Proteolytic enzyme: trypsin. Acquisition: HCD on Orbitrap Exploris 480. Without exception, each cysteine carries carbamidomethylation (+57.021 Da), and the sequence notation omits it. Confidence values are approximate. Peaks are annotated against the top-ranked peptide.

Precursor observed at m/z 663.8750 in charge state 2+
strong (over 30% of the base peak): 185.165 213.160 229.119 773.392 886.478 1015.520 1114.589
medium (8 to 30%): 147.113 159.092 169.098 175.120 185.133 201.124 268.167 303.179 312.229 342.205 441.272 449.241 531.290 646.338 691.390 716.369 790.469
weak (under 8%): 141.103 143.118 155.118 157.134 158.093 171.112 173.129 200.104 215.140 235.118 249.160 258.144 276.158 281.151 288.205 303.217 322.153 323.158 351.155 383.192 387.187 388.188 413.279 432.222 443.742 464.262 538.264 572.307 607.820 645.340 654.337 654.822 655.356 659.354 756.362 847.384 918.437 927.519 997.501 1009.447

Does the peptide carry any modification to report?
None to report.

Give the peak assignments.
175.12 -> y1, 303.18 -> y2, 432.22 -> y3, 531.29 -> y4, 659.35 -> y5, 716.37 -> y6, 773.39 -> y7, 886.48 -> y8, 443.74 -> y8++, 1015.52 -> y9, 1114.59 -> y10, 213.16 -> b2, 312.23 -> b3, 441.27 -> b4, 158.09 -> y1-NH3, 756.36 -> y7-NH3, 997.50 -> y9-H2O, 185.17 -> a2, 413.28 -> a4, 655.36 -> precursor-NH3++, 143.12 -> int. IG-CO, 171.11 -> int. IG, 201.12 -> int. VE-CO, 229.12 -> int. VE, 342.21 -> int. IVE

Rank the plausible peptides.
1) VIVEIGGQVEQR, probability 99%

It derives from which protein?
Apolipophorins (A0A8R2AHC4), residues 1275 to 1286; number of other genes with the same peptide: 2.

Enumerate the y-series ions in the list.
y1, y2, y3, y4, y5, y6, y7, y8, y9 and y10.

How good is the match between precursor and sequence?
Error +3.9 ppm vs. calculated m/z 663.8724.